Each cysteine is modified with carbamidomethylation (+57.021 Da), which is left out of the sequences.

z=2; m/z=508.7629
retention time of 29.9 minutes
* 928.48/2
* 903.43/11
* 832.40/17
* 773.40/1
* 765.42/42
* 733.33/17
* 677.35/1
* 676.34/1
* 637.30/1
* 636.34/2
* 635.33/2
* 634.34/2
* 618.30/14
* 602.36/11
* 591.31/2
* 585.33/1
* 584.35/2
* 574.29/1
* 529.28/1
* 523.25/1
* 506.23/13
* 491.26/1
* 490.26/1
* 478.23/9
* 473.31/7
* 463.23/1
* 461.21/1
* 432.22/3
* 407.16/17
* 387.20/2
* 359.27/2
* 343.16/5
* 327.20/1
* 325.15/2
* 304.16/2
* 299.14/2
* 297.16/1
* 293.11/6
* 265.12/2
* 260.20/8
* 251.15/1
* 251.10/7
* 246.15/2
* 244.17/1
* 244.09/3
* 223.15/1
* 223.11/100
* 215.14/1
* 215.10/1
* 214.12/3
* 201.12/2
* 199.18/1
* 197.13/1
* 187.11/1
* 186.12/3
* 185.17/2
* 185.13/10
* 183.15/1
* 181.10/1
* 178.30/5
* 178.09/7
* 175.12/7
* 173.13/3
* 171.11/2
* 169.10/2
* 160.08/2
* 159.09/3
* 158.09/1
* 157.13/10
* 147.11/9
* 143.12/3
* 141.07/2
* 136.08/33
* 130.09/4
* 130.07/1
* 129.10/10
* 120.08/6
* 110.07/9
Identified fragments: a2+ = 157.13; y1-NH3+ = 158.09; imm W = 159.09; y1+ = 175.12; b2+ = 185.13; y2+ = 304.16; y3+ = 432.22; y4+ = 618.30; y5+ = 733.33; y6+ = 832.40; y7+ = 903.43
Proposed peptide: LAVDWQER (very high, 99%)
Chemical formula: C45H69N13O14; Calculated monoisotopic mass: 1015.5087 Da; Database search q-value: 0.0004; Precursor neutral mass: 1015.511 Da

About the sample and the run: The proteins underwent trypsin digestion. Setup: Orbitrap Fusion Lumos, HCD.